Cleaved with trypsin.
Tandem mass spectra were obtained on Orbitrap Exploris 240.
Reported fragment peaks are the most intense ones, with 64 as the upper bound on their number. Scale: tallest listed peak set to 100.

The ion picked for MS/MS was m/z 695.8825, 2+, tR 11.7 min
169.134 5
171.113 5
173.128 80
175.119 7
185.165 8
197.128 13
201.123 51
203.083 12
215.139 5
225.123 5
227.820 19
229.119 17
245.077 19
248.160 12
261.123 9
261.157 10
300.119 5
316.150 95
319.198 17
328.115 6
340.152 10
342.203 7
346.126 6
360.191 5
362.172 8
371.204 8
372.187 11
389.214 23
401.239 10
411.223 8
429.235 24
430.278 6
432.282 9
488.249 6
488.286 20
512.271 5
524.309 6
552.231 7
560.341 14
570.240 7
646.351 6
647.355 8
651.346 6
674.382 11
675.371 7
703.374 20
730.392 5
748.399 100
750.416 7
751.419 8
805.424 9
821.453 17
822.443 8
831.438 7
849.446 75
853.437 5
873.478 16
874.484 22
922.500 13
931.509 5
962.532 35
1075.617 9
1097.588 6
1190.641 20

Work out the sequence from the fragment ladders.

Since the precursor at m/z 695.8825 has charge 2+, its neutral mass is 1389.750 Da.

The y series is read from the C-terminus and starts from water plus a proton (19.018):
y(n) 261.157: +242.139 = a gap that may be E + L/I, or K + N (this step gives no order)
y(n) 389.214: +128.057 = Q
y(n) 488.286: +99.072 = V
y(n) 651.346: +163.060 = Y
y(n) 748.399: +97.053 = P
y(n) 849.446: +101.047 = T
y(n) 962.532: +113.086 = L/I
y(n) 1075.617: +113.085 = L/I
y(n) 1190.641: +115.024 = D
Taking the last y ion from MH+ leaves 200.12 = a gap that may be L/I + S, or T + V (this step gives no order)

b series read N-terminus first; origin at a proton (1.007):
b2 201.123: +200.116 = a gap that may be L/I + S, or T + V (this step gives no order)
b3 316.150: +115.027 = D
b4 429.235: +113.085 = L/I

That gives <gap 200.116>DLLTPYVQ<gap 242.139>; these steps do not settle the rest. Read L as L or I.

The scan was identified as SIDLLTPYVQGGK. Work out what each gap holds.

200.116: SI, 200.116 by calculation
242.139: GGK, 242.138 by calculation
The whole peptide comes to 1389.750 Da, against 1389.750 measured.

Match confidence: very strong
Labelled peaks: 748.399 [y(7)] | 316.150 [b(3)] | 173.128 [a(2)] | 849.446 [y(8)] | 201.123 [b(2)] | 962.532 [y(9)] | 429.235 [b(4)] | 389.214 [y(4)] | 488.286 [y(5)] | 1190.641 [y(11)] | 229.119 [ID internal] | 197.128 [LT-H2O internal] | 372.187 [y(4)-NH3] | 401.239 [a(4)] | 261.157 [y(3)] | 261.123 [PY internal] | 1075.617 [y(10)] | 411.223 [b(4)-H2O] | 362.172 [TPY internal] | 371.204 [y(4)-H2O] | 342.203 [IDL internal] | 831.438 [y(8)-H2O] | 651.346 [y(6)] | 488.249 [PYVQ internal] | 524.309 [b(5)-H2O] | 215.139 [LT internal] | 360.191 [PYV internal]
Another precursor seems to contribute: LVVTHEAPTFLGLGSEIAAR [z=3] - 175.119 [y(1)] | 430.278 [y(4)] | 646.351 [y(6)] | 703.374 [y(7)] | 750.416 [b(7)] | 873.478 [y(9)]